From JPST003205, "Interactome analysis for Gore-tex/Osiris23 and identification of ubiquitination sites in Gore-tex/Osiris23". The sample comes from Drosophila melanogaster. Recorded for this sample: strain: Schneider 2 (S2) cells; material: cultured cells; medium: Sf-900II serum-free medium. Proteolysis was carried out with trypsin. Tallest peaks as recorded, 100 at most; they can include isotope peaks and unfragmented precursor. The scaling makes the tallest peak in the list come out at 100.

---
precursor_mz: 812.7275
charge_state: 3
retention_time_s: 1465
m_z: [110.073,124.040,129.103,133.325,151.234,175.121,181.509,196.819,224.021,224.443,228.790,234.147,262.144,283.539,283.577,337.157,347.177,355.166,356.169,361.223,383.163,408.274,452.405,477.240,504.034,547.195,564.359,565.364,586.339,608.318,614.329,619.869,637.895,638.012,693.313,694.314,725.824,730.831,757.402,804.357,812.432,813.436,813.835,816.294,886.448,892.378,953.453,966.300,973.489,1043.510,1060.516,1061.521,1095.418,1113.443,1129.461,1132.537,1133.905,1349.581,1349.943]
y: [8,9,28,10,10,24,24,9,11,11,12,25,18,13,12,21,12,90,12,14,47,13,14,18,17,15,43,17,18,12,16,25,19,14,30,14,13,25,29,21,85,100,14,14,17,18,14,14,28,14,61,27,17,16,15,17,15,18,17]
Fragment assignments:
355.166	b3-NH3
1060.516	y10
757.402	y7
973.489	y9
1061.521	y10 13C
175.121	y1
886.448	y8
361.223	y3
356.169	b3-NH3 13C
110.073	imm H
ID: KENLETLGGM(+15.99)SSISSEGTTHSVR - fairly confident
Mods: oxidation on M10 | Explained intensity: 24% | Bond coverage: 6 of 22 | Stretches of unproven order: K1-I13, G17-H20, S21-V22